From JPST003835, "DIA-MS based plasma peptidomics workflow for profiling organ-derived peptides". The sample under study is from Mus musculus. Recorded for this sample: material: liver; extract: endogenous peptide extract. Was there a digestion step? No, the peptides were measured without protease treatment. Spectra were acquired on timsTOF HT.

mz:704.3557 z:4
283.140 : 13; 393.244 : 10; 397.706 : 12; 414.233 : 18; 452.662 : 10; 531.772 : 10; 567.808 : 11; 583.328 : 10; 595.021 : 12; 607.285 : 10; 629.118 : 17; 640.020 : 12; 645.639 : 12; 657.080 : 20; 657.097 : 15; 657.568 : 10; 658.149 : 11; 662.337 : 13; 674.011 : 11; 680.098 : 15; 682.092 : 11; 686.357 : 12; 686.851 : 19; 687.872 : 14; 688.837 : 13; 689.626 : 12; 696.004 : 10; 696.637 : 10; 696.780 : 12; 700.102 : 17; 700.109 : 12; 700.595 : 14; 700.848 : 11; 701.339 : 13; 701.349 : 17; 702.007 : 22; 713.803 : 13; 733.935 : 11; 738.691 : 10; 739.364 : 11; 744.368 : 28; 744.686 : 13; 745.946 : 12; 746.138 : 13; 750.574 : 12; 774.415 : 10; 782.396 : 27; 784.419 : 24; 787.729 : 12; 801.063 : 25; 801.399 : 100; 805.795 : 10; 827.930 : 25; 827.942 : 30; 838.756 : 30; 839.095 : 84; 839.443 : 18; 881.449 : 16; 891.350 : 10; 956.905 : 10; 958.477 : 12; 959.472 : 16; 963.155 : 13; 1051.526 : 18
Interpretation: ATQIGIEWNM(+15.99)SPVGRVTPKEWRDQ [very likely]
Modified residues: oxidation on M10
Formula: C123H192N36O38S
Matched intensity: 32%
Bond coverage: 9 of 23
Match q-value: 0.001
Protein's organism: Mus musculus
Precursor neutral mass: 2813.394 Da
Annotated peaks: 839.095: y21+++ M+1; 827.942: y14++; 838.756: y21+++; 744.368: y18+++; 801.063: y20+++; 784.419: y13++; 1051.526: y17++; 414.233: b4; 700.102: parent-NH3++++; 701.349: y17+++; 881.449: y22+++; 283.140: b3-H2O; 958.477: y7; 686.357: y11++